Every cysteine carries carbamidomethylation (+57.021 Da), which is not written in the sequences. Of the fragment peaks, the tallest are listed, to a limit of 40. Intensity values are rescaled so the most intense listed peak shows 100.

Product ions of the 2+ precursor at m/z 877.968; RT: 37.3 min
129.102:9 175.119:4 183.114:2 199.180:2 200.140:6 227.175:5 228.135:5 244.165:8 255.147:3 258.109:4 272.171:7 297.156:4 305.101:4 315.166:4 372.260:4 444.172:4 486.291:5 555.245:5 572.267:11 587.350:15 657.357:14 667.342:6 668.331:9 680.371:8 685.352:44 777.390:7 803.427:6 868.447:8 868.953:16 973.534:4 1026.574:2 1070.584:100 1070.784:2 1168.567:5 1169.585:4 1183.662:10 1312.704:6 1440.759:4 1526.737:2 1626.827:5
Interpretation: KGEQEIPGLTDTTIPR
Reliability: 99%
Modifications: none | Elemental formula: C75H127N21O27 | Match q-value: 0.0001 | Source protein: 40S ribosomal protein S6 (PSYICH_LOCUS12529, A0A9P0GI41) | Protein's organism: Psylliodes chrysocephalus | Neutral mass: 1753.921 Da
Matched peaks:
y1: 175.119
y2-NH3: 255.147
int(EQ): 258.109
y2: 272.171
b3-H2O: 297.156
b3: 315.166
int(GEQE): 444.172
b5-NH3: 555.245
b5: 572.267
y5: 587.350
a6: 657.357
b6-H2O: 667.342
b6-NH3: 668.331
b6: 685.352
y7: 803.427
precursor-H2O 2+: 868.953
y9: 973.534
y10: 1070.584
b11: 1168.567
y11: 1183.662
y12: 1312.704
y13: 1440.759
y15: 1626.827

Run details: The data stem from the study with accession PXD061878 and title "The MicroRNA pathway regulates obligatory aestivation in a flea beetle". Sampled organism(s): Psylliodes chrysocephalus. Conditions of this sample: material: whole body, adult females (pool of 4). Protease for the digest: trypsin. Instrument = Q Exactive; fragmentation = HCD.